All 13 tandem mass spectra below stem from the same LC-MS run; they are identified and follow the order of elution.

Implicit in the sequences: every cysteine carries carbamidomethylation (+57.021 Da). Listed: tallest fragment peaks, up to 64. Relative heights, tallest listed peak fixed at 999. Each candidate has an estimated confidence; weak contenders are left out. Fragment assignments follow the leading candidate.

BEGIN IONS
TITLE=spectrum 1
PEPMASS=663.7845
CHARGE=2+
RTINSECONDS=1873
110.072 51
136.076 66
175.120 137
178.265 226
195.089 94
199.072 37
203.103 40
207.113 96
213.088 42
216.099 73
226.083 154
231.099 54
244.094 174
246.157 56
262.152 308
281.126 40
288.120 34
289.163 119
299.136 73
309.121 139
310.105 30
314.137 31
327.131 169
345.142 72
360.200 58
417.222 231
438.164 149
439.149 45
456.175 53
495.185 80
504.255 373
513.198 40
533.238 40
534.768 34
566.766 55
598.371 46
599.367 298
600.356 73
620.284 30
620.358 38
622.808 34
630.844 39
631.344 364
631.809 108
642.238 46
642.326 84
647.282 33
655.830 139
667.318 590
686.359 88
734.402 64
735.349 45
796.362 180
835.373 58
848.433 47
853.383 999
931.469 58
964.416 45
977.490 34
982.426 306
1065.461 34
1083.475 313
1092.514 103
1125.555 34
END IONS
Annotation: 175.120: y1, 289.163: y3, 360.200: y4, 417.222: y5, 504.255: y6, 667.318: y7, 796.362: y8, 853.383: y9, 982.426: y10, 1083.475: y11, 244.094: b2, 345.142: b3, 835.373: y9-H2O, 964.416: y10-H2O, 1065.461: y11-H2O, 533.238: y11-H2O++, 226.083: b2-H2O, 327.131: b3-H2O, 456.175: b4-H2O, 513.198: b5-H2O, 642.238: b6-H2O, 216.099: a2, 203.103: internal TE-CO, 213.088: internal TE-H2O, 231.099: internal TE, 288.120: internal TEG, 136.076: imm Y
Best match: ENTEGEYSGAGGR
Estimated confidence: secure
Also possible: n/a

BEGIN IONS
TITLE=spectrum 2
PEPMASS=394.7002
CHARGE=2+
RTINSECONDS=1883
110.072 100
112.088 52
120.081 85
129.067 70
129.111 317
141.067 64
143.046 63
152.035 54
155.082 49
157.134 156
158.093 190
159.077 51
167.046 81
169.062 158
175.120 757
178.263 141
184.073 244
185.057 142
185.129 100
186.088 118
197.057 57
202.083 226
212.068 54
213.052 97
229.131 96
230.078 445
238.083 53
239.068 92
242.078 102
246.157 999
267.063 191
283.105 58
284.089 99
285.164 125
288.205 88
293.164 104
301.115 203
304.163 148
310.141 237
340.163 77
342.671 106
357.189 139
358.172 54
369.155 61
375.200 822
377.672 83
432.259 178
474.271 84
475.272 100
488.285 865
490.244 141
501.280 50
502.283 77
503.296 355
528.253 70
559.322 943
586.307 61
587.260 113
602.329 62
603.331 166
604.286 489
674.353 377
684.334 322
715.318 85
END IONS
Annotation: 175.120: y1, 246.157: y2, 375.200: y3, 488.285: y4, 559.322: y5, 674.353: y6, 230.078: b2, 301.115: b3, 158.093: y1-NH3, 229.131: y2-NH3, 357.189: y3-H2O, 358.172: y3-NH3, 212.068: b2-H2O, 213.052: b2-NH3, 283.105: b3-H2O, 284.089: b3-NH3, 202.083: a2, 157.134: internal AL-CO, 185.129: internal AL, 112.088: imm R-NH3
Best match: NDALEAR
Estimated confidence: secure
Also possible: n/a

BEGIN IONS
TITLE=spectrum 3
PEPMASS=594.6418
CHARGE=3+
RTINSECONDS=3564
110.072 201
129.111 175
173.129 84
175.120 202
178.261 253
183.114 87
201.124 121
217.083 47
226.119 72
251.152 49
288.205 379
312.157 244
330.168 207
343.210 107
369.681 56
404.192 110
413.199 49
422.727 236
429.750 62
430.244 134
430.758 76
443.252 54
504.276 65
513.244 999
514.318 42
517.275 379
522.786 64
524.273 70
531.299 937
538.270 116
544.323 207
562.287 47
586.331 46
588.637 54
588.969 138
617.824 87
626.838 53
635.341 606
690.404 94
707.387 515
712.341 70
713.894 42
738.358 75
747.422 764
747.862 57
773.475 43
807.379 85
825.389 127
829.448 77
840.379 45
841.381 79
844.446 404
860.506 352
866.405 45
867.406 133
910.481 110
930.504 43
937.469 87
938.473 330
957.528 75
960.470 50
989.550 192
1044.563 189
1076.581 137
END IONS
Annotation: 175.120: y1, 288.205: y2, 544.323: y5, 707.387: y6, 844.446: y7, 422.727: y7++, 957.528: y8, 1044.563: y9, 522.786: y9++, 635.341: y11++, 513.244: b5, 738.358: b7, 369.681: b7++, 825.389: b8, 413.199: b8++, 938.473: b9, 538.270: b10++, 712.341: b13++, 747.862: b14++, 807.379: b8-H2O, 404.192: b8-H2O++, 910.481: a9, 588.637: parent-H2O+++, 588.969: parent-NH3+++, 173.129: internal SL-CO, 183.114: internal SL-H2O, 201.124: internal SL, 226.119: internal PQ, 251.152: internal LH, 110.072: imm H
Best match: RGSPDPQSLHYNAALR
Estimated confidence: secure
Also possible: n/a

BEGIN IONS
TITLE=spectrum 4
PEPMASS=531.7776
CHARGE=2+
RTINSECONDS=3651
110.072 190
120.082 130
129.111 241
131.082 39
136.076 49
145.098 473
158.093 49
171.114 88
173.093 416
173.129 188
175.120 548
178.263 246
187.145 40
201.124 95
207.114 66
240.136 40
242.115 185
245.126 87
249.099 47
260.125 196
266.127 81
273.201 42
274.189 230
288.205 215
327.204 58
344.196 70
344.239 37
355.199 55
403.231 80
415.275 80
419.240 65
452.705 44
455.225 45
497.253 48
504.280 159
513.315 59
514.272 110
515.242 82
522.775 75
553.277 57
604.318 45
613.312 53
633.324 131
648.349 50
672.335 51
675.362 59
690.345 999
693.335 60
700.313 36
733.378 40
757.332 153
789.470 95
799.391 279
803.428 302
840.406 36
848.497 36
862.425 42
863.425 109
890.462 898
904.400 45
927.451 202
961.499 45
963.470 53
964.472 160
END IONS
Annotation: 175.120: y1, 403.231: y3, 504.280: y4, 633.324: y5, 690.345: y6, 803.428: y7, 890.462: y8, 961.499: y9, 173.093: b2, 260.125: b3, 158.093: y1-NH3, 672.335: y6-H2O, 242.115: b3-H2O, 355.199: b4-H2O, 145.098: a2, 522.775: parent-H2O++, 171.114: internal LG, 173.129: internal SL-CO, 201.124: internal SL
Best match: TASLGETLDR
Estimated confidence: secure
Also possible: n/a

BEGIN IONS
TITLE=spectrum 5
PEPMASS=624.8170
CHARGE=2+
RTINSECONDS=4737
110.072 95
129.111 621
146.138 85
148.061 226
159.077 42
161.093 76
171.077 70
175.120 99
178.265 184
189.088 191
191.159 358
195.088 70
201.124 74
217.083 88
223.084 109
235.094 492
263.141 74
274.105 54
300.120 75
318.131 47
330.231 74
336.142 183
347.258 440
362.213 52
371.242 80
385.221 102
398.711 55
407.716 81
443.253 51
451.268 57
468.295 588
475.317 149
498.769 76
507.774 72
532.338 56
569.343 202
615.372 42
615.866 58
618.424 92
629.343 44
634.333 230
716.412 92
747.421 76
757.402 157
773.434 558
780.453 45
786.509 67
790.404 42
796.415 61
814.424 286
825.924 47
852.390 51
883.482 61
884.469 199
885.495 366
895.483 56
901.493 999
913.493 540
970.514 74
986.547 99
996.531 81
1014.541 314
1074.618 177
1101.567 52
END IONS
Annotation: 148.061: y1, 235.094: y2, 336.142: y3, 385.221: b3, 629.343: b5, 757.402: b6, 814.424: b7, 407.716: b7++, 913.493: b8, 1014.541: b9, 507.774: b9++, 1101.567: b10, 217.083: y2-H2O, 318.131: y3-H2O, 796.415: b7-H2O, 398.711: b7-H2O++, 895.483: b8-H2O, 996.531: b9-H2O, 498.769: b9-H2O++, 201.124: a2, 885.495: a8, 986.547: a9
Best match: EVRPFQGVTSE
Estimated confidence: secure
Also possible: n/a

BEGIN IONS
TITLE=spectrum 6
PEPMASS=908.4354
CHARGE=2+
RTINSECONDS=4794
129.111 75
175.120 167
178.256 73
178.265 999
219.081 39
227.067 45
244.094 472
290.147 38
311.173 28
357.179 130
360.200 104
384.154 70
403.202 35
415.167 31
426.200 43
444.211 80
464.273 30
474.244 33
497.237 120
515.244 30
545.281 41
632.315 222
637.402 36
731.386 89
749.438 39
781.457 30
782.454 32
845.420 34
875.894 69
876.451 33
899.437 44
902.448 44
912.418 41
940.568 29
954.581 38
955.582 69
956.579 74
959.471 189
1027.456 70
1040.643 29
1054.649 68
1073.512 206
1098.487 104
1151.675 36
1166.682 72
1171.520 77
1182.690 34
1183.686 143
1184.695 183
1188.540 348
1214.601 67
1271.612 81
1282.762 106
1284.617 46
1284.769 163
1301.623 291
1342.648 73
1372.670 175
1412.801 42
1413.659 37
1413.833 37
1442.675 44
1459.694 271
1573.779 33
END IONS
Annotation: 175.120: y1, 360.200: y3, 474.244: y4, 545.281: y5, 632.315: y6, 731.386: y7, 845.420: y8, 902.448: y9, 959.471: y10, 1073.512: y11, 1188.540: y12, 1301.623: y13, 1372.670: y14, 1459.694: y15, 244.094: b2, 357.179: b3, 444.211: b4, 515.244: b5, 1171.520: y12-NH3, 1442.675: y15-NH3, 227.067: b2-NH3, 426.200: b4-H2O, 497.237: b5-H2O, 899.437: parent-H2O++
Best match: DQISALDNGGNVSANGQR
Estimated confidence: secure
Also possible: n/a

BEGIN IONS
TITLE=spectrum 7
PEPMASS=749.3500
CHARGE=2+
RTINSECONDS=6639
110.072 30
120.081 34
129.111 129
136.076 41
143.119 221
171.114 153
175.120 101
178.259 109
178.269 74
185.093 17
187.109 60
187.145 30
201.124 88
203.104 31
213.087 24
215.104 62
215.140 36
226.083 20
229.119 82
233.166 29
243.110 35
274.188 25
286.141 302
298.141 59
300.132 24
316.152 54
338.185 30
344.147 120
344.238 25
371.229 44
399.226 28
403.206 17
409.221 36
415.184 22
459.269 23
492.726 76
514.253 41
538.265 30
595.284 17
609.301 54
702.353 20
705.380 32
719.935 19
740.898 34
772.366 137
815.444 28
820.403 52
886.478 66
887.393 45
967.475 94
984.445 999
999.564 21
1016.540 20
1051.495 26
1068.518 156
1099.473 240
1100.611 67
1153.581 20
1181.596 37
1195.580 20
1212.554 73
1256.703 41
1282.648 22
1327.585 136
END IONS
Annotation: 175.120: y1, 338.185: y2, 409.221: y3, 538.265: y4, 609.301: y5, 772.366: y6, 887.393: y7, 984.445: y8, 492.726: y8++, 1099.473: y9, 1212.554: y10, 1327.585: y11, 171.114: b2, 286.141: b3, 399.226: b4, 514.253: b5, 143.119: a2, 371.229: a4, 185.093: internal DP-CO, 187.109: internal VD-CO, 201.124: internal DL-CO, 213.087: internal DP, 215.104: internal VD, 229.119: internal DL, 344.147: internal DLD, 136.076: imm Y
Best match: AVDLDPDYAEAYR
Estimated confidence: secure
Also possible: n/a

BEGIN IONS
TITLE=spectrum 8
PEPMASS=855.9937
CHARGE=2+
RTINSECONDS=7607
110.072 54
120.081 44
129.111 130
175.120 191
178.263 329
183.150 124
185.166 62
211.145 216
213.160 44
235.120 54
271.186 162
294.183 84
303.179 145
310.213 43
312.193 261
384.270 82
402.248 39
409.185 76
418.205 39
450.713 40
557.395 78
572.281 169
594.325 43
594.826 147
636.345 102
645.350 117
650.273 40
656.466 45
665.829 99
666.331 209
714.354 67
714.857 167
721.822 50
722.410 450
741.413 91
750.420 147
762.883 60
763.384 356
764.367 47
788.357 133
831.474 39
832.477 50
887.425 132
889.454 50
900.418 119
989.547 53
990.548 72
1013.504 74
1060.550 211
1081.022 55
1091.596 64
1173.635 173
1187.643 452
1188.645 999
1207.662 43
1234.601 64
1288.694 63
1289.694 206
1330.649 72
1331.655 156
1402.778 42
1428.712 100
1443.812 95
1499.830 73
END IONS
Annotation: 175.120: y1, 402.248: y4, 831.474: y9, 989.547: y11, 1187.643: y13, 594.325: y13++, 1288.694: y14, 213.160: b2, 310.213: b3, 185.166: a2
Best match: VLPLTPTGTSGVSVAGVR
Estimated confidence: probable
Also possible: n/a
Likely also present: VGHDPHALGDEAGADILHLCWER [z=3] - 409.185: b4, 650.273: y4, 900.418: y6, 1013.504: y7

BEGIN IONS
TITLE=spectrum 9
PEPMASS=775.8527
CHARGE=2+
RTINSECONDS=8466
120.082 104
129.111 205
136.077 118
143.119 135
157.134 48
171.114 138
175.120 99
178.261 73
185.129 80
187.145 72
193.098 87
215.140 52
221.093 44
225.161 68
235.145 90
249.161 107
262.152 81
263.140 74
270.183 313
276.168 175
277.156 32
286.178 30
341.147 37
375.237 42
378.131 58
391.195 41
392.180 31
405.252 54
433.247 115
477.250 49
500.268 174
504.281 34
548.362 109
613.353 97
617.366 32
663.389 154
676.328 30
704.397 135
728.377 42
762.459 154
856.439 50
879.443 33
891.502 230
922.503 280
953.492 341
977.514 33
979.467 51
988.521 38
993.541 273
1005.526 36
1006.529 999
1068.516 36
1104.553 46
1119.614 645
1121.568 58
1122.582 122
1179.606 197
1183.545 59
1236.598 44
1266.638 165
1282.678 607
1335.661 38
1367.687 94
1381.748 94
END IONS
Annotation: 175.120: y1, 500.268: y4, 613.353: y5, 728.377: y6, 856.439: y8, 953.492: y9, 477.250: y9++, 1068.516: y10, 1183.545: y11, 221.093: b2, 193.098: a2, 120.082: imm F, 136.077: imm Y
Best match: GYFDDPGADLPPMR
Estimated confidence: secure
Also possible: n/a
Likely also present: LATSGEAFASLIDTR [z=2] - 185.129: b2, 276.168: y2, 286.178: b3, 391.195: y3, 504.281: y4, 617.366: y5, 704.397: y6, 922.503: y8, 993.541: y9, 1122.582: y10, 1179.606: y11, 1266.638: y12, 1367.687: y13

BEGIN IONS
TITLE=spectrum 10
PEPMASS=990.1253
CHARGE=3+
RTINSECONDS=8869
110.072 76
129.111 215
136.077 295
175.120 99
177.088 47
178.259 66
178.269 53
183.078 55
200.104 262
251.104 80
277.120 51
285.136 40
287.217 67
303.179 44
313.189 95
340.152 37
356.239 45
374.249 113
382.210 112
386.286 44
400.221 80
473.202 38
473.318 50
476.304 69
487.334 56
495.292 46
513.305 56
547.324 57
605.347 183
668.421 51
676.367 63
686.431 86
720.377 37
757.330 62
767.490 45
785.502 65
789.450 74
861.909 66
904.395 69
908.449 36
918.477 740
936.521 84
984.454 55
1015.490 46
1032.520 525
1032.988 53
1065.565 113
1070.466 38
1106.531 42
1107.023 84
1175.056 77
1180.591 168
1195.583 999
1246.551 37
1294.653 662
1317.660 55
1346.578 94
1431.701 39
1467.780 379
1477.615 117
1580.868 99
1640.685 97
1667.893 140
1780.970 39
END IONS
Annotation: 175.120: y1, 547.324: y5, 676.367: y6, 789.450: y7, 936.521: y8, 1065.565: y9, 1180.591: y10, 1317.660: y11, 1431.701: y12, 861.909: y15++, 1032.988: y18++, 1106.531: y19++, 1175.056: y20++, 473.202: b4, 757.330: b6, 904.395: b7, 1246.551: b10, 984.454: parent-NH3+++, 110.072: imm H, 136.077: imm Y
Best match: TDQQFHFINDGYANHDEFLETLASR
Estimated confidence: secure
Also possible: n/a

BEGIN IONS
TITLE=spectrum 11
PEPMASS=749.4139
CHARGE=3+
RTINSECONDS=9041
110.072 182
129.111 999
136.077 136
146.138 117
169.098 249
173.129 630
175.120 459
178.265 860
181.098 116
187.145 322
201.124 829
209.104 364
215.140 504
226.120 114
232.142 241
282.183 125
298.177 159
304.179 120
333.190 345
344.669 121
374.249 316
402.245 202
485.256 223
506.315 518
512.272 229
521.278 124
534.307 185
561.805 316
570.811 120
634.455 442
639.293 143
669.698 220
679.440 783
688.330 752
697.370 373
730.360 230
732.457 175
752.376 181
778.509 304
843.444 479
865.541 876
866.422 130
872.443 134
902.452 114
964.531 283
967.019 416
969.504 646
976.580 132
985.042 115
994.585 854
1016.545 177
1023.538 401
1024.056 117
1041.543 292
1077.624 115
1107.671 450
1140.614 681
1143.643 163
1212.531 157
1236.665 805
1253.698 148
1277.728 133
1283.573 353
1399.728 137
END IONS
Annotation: 175.120: y1, 688.330: y6, 344.669: y6++, 969.504: y9, 485.256: y9++, 1236.665: y12, 1399.728: y13, 967.019: y18++, 201.124: b2, 1277.728: b12, 173.129: a2, 282.183: internal IPA, 298.177: internal IPS, 534.307: internal PSLVH, 697.370: internal PSLVHY, 110.072: imm H, 136.077: imm Y
Best match: TVIPSLVHYPGIPALPEGTER
Estimated confidence: probable
Also possible: n/a

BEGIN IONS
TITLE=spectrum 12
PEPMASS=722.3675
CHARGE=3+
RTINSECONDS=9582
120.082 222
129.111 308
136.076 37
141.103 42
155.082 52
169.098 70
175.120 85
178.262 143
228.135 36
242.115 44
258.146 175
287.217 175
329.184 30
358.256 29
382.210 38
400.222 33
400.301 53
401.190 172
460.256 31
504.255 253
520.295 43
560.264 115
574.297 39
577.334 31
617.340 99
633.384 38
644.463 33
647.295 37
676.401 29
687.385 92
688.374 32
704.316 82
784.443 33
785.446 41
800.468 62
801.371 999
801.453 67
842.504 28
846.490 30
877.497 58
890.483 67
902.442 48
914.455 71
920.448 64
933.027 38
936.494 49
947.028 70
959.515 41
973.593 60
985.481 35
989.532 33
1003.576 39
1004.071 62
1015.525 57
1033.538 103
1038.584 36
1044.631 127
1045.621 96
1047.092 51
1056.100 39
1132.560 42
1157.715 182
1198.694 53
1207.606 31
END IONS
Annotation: 175.120: y1, 560.264: y5, 647.295: y6, 704.316: y7, 801.371: y8, 401.190: y8++, 914.455: y9, 985.481: y10, 1132.560: y11, 400.222: b5, 920.448: b10, 1033.538: b11, 155.082: b2-H2O, 382.210: b5-H2O, 902.442: b10-H2O, 1015.525: b11-H2O, 228.135: internal AGV, 242.115: internal PGS, 329.184: internal TAGV, 120.082: imm F
Best match: ATAGVANSTFIFALPGSPGACR
Estimated confidence: probable
Also possible: n/a

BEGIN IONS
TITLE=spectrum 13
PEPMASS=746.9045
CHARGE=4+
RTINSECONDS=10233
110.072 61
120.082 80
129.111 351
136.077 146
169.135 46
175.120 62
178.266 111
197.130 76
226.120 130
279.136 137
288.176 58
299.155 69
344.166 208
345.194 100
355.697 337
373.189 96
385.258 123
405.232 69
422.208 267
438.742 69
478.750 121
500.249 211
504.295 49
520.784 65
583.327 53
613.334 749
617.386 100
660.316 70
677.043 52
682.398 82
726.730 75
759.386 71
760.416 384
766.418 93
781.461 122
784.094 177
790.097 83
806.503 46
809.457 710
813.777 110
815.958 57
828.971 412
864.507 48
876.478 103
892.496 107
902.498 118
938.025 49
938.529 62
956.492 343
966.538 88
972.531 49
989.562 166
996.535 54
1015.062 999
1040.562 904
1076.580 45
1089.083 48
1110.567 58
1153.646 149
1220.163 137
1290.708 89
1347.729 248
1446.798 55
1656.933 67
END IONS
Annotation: 175.120: y1, 385.258: y3, 660.316: y5, 759.386: y6, 1040.562: y9, 520.784: y9++, 1153.646: y10, 1290.708: y11, 1347.729: y12, 1446.798: y13, 1656.933: y15, 828.971: y15++, 902.498: y16++, 938.025: y17++, 966.538: y18++, 1015.062: y19++, 677.043: y19+++, 500.249: b4, 613.334: b5, 355.697: b6++, 809.457: b7, 405.232: b7++, 956.492: b8, 478.750: b8++, 1110.567: b10, 892.496: b8-CH4SO, 781.461: a7, 169.135: internal PV-CO, 197.130: internal PV, 226.120: internal PGA, 344.166: internal PVM(+15.99), 373.189: internal PGAF, 504.295: internal PLVGH, 583.327: internal PGAFPL, 110.072: imm H, 120.082: imm F, 938.529: y17++ M+1
Best match: LRDDIPVM(+15.99)PGAFPLVGHLPAIVCDLPR
Estimated confidence: secure
Also possible: n/a

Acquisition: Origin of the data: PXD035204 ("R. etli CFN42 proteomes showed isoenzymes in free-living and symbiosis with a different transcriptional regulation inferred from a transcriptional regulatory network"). Species of origin: Rhizobium etli CFN 42. Recorded for this sample: strain: CFN42; material: bacteroids from root nodules; setting: symbiosis with Phaseolus vulgaris; time: 18 days post-inoculation. Protein cleavage by trypsin. Setup: LTQ, HCD.